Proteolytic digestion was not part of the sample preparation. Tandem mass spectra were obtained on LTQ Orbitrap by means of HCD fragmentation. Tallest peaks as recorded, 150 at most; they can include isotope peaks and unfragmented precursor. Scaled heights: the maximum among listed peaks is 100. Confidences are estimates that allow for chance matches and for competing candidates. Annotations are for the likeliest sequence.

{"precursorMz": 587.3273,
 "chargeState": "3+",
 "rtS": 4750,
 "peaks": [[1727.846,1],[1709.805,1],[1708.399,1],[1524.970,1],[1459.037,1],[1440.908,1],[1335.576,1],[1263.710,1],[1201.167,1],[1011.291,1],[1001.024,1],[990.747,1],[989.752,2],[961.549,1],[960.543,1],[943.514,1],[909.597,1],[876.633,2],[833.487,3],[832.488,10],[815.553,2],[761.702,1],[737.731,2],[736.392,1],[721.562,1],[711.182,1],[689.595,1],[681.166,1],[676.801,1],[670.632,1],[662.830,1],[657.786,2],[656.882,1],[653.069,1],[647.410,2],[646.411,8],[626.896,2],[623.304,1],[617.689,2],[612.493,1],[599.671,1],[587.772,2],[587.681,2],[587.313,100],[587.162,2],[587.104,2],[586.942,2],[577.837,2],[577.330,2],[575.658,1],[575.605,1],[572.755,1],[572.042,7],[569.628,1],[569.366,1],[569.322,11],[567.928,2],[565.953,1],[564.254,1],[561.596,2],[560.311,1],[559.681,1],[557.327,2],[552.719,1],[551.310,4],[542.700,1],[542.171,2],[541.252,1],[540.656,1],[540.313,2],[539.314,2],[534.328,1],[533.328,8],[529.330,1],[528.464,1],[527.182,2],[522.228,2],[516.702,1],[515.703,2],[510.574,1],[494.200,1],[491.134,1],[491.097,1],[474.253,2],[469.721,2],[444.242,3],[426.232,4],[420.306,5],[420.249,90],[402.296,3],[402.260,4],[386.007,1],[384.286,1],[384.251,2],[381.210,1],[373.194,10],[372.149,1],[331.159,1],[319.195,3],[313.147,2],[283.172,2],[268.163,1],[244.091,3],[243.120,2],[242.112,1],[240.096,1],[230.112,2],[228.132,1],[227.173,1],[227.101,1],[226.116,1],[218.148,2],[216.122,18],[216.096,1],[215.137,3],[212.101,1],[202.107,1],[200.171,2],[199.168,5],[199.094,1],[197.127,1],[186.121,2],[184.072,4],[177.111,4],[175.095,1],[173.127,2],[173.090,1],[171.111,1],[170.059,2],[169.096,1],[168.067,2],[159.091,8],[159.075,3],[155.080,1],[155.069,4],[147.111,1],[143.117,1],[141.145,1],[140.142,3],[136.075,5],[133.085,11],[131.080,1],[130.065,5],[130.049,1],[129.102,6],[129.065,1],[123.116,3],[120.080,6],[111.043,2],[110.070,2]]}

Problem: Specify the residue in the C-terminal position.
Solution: Lysine (K).

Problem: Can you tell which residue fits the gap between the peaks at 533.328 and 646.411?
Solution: The two peaks differ by 113.083; this matches leucine or isoleucine (L/I), residue mass 113.084.

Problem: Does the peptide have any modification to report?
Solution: No modification to report.

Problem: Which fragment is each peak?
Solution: 129.065: GA internal; 129.102: y1-H2O+; 131.080: a2+; 147.111: y1+; 155.080: AT-H2O internal; 159.075: b2+; 159.091: imm(W); 173.090: AT internal; 197.127: TL-H2O internal; 212.101: b3-H2O+; 215.137: TL internal; 216.096: NE-CO internal; 218.148: y2+; 227.173: LI internal; 228.132: IN internal; 230.112: b3+; 244.091: NE internal; 313.147: b4-H2O+; 319.195: y3+; 331.159: b4+; 372.149: NEQ internal; 426.232: b5-H2O+; 444.242: b5+; 529.330: a6+; 533.328: y5+; 534.328: y5+ iso1; 539.314: b6-H2O+; 557.327: b6+; 646.411: y6+; 647.410: y6+ iso1; 832.488: y7+; 833.487: y7+ iso1; 943.514: y8-NH3+; 960.543: y8+; 961.549: y8+ iso1

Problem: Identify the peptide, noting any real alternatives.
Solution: TGATLINEQWLLTTAK
Conf.: confident

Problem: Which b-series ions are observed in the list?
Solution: b2, b3, b4, b5 and b6.

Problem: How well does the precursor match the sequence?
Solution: The mass error is +4.8 ppm, as the calculated m/z is 587.3245.